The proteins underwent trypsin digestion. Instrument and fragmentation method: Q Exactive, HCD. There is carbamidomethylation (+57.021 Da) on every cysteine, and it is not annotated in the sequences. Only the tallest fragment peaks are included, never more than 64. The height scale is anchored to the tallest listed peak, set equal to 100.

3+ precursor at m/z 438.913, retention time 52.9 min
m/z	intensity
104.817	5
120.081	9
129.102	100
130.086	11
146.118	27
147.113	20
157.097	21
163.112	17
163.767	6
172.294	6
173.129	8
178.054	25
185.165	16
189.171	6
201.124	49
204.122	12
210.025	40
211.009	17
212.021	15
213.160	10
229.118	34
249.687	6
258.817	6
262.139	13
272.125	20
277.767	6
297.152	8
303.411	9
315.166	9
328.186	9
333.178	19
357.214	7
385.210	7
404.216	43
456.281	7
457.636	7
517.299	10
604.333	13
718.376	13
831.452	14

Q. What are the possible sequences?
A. {"GVDLVLNSLAADK": "99%"}

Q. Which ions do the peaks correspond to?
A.
a2: 129.102
y1-NH3: 130.086
y1: 147.113
b2: 157.097
internal SL-CO: 173.129
internal LV-CO: 185.165
internal SL: 201.124
internal LV: 213.160
internal DL: 229.118
y2: 262.139
b3: 272.125
y3-H2O: 315.166
internal VDL: 328.186
y3: 333.178
a4: 357.214
b4: 385.210
y4: 404.216
y5: 517.299
y6: 604.333
y7: 718.376
y8: 831.452

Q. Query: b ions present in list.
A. b2, b3 and b4.

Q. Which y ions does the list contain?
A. y1, y2, y3, y4, y5, y6, y7 and y8.